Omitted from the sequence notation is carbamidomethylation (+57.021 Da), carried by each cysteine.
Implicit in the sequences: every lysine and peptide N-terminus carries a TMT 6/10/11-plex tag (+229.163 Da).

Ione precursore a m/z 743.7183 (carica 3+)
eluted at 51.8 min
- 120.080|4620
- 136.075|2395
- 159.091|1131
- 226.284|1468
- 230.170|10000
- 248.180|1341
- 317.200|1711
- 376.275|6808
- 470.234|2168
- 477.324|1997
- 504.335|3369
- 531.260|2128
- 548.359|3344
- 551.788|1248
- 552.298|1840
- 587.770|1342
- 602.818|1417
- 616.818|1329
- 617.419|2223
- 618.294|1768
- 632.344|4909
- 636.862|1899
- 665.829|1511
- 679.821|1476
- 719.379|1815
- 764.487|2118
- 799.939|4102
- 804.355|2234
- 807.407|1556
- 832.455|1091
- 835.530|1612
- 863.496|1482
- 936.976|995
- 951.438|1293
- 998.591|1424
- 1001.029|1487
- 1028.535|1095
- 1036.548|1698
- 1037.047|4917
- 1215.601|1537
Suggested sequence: GEN(deam)SWFSTQVDTVATK
Match confidence: very likely, 85%
Molecular formula: C93[13C]8H155N21[15N]2O33
Monoisotopic mass: 2228.1367 Da
Share of listed intensity explained: 37%
Bonds covered: 7 of 15
Protein: Amino acid transporter heavy chain SLC3A2 (SLC3A2, P08195)
Position in protein: 314-329
Observed mass: 2228.133 Da
Order not shown by the fragments: G1-N3, W5-F6, S7-V10, D11-V13
Fragment matches:
- 120.080|4620 = imm(F)
- 136.075|2395 = ?
- 159.091|1131 = imm(W)
- 226.284|1468 = ?
- 230.170|10000 = intact tag
- 248.180|1341 = ?
- 317.200|1711 = ?
- 376.275|6808 = y1
- 470.234|2168 = ?
- 477.324|1997 = y2
- 504.335|3369 = ?
- 531.260|2128 = b3
- 548.359|3344 = y3
- 551.788|1248 = ?
- 552.298|1840 = ?
- 587.770|1342 = ?
- 602.818|1417 = ?
- 616.818|1329 = ?
- 617.419|2223 = ?
- 618.294|1768 = b4
- 632.344|4909 = ?
- 636.862|1899 = ?
- 665.829|1511 = ?
- 679.821|1476 = ?
- 719.379|1815 = ?
- 764.487|2118 = ?
- 799.939|4102 = ?
- 804.355|2234 = ?
- 807.407|1556 = ?
- 832.455|1091 = ?
- 835.530|1612 = ?
- 863.496|1482 = y6
- 936.976|995 = ?
- 951.438|1293 = b6
- 998.591|1424 = ?
- 1001.029|1487 = ?
- 1028.535|1095 = ?
- 1036.548|1698 = ?
- 1037.047|4917 = ?
- 1215.601|1537 = ?

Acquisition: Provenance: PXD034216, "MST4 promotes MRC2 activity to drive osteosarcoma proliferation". Species: Homo sapiens. The sample: strain: SaOS-2; material: osteosarcoma cells; tmt mix: MST4 overexpression and empty vector control, three replicates each. The peptides come from proteins digested with trypsin. Mass spectrometer: Orbitrap Fusion. Fragmentation method: HCD.